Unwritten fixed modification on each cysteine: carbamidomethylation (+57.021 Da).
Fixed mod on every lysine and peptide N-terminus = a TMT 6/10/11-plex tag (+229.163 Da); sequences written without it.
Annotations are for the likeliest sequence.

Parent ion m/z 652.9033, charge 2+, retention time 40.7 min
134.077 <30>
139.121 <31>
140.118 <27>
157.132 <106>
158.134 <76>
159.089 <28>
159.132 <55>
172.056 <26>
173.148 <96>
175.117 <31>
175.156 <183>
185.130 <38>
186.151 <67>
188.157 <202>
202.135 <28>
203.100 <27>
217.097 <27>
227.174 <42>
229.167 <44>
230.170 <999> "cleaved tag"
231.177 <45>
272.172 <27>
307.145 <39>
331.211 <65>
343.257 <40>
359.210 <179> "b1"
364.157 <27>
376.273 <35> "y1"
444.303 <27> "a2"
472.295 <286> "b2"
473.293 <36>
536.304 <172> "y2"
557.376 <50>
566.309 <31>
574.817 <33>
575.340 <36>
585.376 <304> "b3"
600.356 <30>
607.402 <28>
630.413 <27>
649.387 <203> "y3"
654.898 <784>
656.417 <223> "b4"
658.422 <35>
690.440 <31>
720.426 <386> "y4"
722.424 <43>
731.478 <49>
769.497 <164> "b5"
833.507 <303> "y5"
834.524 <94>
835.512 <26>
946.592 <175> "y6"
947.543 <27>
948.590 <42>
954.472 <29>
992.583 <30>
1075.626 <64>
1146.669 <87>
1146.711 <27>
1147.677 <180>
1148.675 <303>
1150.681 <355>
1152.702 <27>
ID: ELLAICK [confident]
Precursor error: -1.4 ppm
Matched intensity: 47%
Cleavages seen: 6 of 6
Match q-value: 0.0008

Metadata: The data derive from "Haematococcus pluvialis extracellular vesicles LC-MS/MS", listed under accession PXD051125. Sample details: organism: Haematococcus pluvialis; material: extracellular vesicles from culture medium; treatment: high light (350 µmol/m2/s) and sodium acetate (45 mM) stress; extract: exosome protein extraction kit, tryptic peptides; method: TMT labelling, HPLC fractionation, LC-MS/MS. Peptides were produced with trypsin as the protease.